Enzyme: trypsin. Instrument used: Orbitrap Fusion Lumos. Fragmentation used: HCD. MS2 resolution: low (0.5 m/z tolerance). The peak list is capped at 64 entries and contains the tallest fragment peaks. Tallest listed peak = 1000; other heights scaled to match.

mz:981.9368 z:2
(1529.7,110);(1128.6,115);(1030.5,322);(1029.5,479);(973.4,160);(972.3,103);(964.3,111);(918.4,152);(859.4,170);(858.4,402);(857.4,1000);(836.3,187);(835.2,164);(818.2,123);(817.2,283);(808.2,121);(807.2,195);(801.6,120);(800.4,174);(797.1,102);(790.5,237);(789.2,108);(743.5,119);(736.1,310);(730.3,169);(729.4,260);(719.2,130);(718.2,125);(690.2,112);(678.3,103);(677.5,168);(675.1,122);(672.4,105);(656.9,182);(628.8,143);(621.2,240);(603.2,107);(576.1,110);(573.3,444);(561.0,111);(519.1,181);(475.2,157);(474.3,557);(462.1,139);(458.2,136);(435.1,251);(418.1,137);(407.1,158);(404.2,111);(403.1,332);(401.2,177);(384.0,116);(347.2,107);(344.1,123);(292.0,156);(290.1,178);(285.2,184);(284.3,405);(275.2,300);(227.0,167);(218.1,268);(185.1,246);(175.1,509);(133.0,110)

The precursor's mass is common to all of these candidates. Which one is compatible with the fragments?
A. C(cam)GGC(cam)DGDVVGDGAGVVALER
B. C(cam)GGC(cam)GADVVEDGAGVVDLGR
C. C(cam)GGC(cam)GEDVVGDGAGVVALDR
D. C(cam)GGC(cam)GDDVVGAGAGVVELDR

The answer is C.

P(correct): 0.99
Fragment ions: a1 (133.0) | y1 (175.1) | b2 (218.1) | b3 (275.2) | y2 (290.1) | y3 (403.1) | y3 13C (404.2) | a4 (407.1) | b4 (435.1) | y4 (474.3) | y4 13C (475.2) | y5 (573.3) | b6-H2O (603.2) | b6 (621.2) | y6 (672.4) | b7-H2O (718.2) | b7-NH3 (719.2) | y7 (729.4) | b7 (736.1) | y8 (800.4) | a8 (807.2) | b8-H2O (817.2) | b8-H2O 13C (818.2) | b8 (835.2) | y9 (857.4) | y9 13C (858.4) | y11 (1029.5) | y11 13C (1030.5) | y12 (1128.6)